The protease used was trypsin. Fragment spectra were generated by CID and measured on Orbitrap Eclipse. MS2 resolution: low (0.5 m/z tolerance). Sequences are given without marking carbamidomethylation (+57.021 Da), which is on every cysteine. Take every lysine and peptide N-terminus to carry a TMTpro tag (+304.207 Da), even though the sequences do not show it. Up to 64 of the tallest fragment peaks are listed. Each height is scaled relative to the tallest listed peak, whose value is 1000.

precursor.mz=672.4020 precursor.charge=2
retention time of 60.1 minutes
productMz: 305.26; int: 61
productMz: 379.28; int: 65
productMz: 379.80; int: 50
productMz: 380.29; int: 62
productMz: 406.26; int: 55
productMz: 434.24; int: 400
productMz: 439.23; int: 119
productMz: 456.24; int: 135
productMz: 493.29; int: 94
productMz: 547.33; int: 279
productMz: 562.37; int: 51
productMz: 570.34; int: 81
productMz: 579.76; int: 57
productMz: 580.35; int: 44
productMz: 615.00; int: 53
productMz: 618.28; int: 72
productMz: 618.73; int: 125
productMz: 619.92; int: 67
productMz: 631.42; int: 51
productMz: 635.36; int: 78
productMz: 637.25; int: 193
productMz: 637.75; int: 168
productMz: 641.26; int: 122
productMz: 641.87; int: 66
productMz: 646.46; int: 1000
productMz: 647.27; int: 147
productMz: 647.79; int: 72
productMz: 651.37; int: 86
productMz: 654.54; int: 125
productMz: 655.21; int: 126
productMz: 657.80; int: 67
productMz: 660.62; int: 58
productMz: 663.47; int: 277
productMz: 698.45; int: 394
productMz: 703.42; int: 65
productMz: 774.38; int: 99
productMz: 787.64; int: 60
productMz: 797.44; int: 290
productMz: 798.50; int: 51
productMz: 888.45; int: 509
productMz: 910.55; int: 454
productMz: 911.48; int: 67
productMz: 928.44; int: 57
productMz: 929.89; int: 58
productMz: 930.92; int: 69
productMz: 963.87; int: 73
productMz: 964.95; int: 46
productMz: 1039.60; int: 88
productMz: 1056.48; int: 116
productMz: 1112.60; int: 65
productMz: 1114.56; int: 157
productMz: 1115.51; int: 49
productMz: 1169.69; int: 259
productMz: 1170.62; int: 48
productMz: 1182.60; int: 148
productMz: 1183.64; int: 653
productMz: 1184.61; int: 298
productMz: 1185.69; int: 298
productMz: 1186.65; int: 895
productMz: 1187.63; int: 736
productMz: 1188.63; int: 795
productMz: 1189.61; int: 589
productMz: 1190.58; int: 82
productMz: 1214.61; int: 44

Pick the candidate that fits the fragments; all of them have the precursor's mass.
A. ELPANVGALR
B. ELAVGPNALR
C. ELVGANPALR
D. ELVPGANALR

The peptide is ELVGANPALR (C). b and y ions matched to peaks: 8 for A, 10 for B, 14 for C and 9 for D.

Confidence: 99%
Explained peaks: b3 = 646.46, b6 = 888.45, y9 = 910.55, b1 = 434.24, y7 = 698.45, y8 = 797.44, b2 = 547.33, parent-H2O²⁺ = 663.47, b9 = 1169.69, b3 iso1 = 647.27, y4 = 456.24, y6 = 641.26, y4-NH3 = 439.23, b8 = 1056.48, b5 = 774.38, b8-NH3 = 1039.60, y5 = 570.34, y9 iso1 = 911.48, b4 = 703.42, a1 = 406.26, y8 iso1 = 798.50, b9 iso1 = 1170.62